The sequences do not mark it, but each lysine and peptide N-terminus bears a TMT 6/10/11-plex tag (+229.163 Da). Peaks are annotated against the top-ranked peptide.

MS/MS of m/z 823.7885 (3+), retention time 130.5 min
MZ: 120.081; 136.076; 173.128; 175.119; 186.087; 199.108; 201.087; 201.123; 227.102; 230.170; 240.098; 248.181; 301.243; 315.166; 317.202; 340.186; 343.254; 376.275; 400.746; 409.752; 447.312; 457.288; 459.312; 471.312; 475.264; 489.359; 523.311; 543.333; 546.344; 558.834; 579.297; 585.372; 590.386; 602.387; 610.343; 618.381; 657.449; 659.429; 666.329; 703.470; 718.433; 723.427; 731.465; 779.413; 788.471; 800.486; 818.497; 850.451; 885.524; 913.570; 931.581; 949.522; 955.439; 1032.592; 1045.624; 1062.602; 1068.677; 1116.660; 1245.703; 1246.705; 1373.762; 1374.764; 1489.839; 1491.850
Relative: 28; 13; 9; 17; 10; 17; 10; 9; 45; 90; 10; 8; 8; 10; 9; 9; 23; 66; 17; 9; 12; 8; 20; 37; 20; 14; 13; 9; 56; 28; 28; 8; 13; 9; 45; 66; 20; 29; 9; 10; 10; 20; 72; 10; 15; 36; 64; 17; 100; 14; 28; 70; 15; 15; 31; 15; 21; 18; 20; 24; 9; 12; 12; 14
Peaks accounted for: 376.28 is y1+ +K; 523.31 is y2+ +M(ox); 610.34 is y3+ +S; 723.43 is y4+ +I; 949.52 is y6+ +PE; 475.26 is y6++; 343.25 is b1+ +L; 471.31 is b2+ +Q; 618.38 is b3+ +F; 731.47 is b4+ +I; 818.50 is b5+ +S; 931.58 is b6+ +L; 1045.62 is b7+ +N; 1116.66 is b8+ +A; 1245.70 is b9+ +E; 1373.76 is b10+ +Q; 459.31 is y2-CH4SO+; 546.34 is y3-CH4SO+; 659.43 is y4-CH4SO+; 788.47 is y5-CH4SO+; 885.52 is y6-CH4SO+; 1032.59 is y7-CH4SO+; 800.49 is b5-H2O+; 913.57 is b6-H2O+; 590.39 is a3+; 703.47 is a4+; 173.13 is int(IS-CO); 186.09 is int(NA); 199.11 is int(PE-CO); 201.09 is int(AE); 201.12 is int(IS); 227.10 is int(PE); 315.17 is int(SLN); 340.19 is int(PEI); 120.08 is Imm-F; 230.17 is whole tag; 1246.71 is b9+ M+1; 1374.76 is b10+ M+1
Putative peptide: LQFISLNAEQFPEISM(ox)K, probability 99%
Modified residues: oxidation on M16
Molecular formula: C107[13C]8H183N23[15N]2O32S
Precursor mass error: +1.9 ppm
Species: Drosophila melanogaster
Precursor neutral mass: 2468.344 Da
Order not shown by the fragments: P12-E13

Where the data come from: Species sampled: Drosophila melanogaster. The sample: run type: fraction series; strain: w1118; material: thorax (skeletal muscle), male; mixed conditions: age 1 week and 8 weeks; fraction: 11. Digestion enzyme: trypsin. Tandem mass spectra were obtained on Orbitrap Fusion by means of HCD fragmentation.